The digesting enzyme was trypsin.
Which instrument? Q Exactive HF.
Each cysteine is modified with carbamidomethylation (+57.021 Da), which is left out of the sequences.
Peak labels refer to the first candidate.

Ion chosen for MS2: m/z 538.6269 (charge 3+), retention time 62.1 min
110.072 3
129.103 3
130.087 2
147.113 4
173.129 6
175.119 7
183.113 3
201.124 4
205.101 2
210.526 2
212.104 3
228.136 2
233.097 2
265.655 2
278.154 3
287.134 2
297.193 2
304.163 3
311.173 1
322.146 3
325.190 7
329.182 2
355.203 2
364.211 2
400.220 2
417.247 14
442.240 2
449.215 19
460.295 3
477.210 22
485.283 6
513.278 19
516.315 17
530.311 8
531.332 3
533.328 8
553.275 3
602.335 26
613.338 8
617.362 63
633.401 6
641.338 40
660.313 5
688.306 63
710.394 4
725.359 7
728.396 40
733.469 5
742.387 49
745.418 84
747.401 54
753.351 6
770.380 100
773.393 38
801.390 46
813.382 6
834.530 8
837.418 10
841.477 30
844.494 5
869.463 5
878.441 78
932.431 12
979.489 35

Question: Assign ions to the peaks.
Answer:
175.119	y1
304.163	y2
417.247	y3
516.315	y4
617.362	y5
745.418	y6
844.494	y7
442.240	b4
513.278	b5
641.338	b6
770.380	b7
287.134	y2-NH3
400.220	y3-NH3
728.396	y6-NH3
364.211	y6-H2O^2
742.387	y13-NH3^2
753.351	b7-NH3
979.489	b9-H2O
485.283	a5
613.338	a6
173.129	internal-TV-CO
183.113	internal-TV-H2O
201.124	internal-TV
228.136	internal-VQ
311.173	internal-VQT-H2O
329.182	internal-VQT

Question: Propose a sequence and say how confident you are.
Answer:
1) LRDGAQEVQTVIER, 0.99